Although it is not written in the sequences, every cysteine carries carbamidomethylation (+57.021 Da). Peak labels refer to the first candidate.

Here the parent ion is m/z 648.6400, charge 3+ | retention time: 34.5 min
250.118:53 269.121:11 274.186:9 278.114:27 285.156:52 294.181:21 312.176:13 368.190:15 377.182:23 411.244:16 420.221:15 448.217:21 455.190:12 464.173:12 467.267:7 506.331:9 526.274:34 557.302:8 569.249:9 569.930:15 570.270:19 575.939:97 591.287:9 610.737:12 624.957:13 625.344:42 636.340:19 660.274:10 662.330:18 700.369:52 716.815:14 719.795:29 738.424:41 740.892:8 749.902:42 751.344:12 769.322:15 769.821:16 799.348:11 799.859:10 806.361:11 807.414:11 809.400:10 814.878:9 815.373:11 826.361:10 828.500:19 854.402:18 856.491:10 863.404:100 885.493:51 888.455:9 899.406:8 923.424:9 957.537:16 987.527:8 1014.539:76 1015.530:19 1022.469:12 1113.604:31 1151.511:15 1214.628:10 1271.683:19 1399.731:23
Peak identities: 294.181 y2, 506.331 y4, 807.414 y7, 814.878 y14²⁺, 863.404 y15²⁺, 575.939 y15³⁺, 557.302 b5, 1022.469 b9, 806.361 y14-NH3²⁺, 854.402 y15-H2O²⁺, 815.373 y14²⁺ iso1
Interpretation: AFPQINAEIDGEDVIFK + a calcium ion in place of two protons (+37.947 Da) (site open)
Estimated confidence: 40%
Competing matches: nothing close
Precursor neutral mass: 1942.898 Da

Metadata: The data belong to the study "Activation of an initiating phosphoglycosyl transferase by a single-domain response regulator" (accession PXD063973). Sample: Myxococcus xanthus DK 1622. Conditions of this sample: strain: DK1622 background; material: cells. The proteins had been digested by trypsin. The mass spectrometer used was Orbitrap Exploris 480, with HCD as the fragmentation method.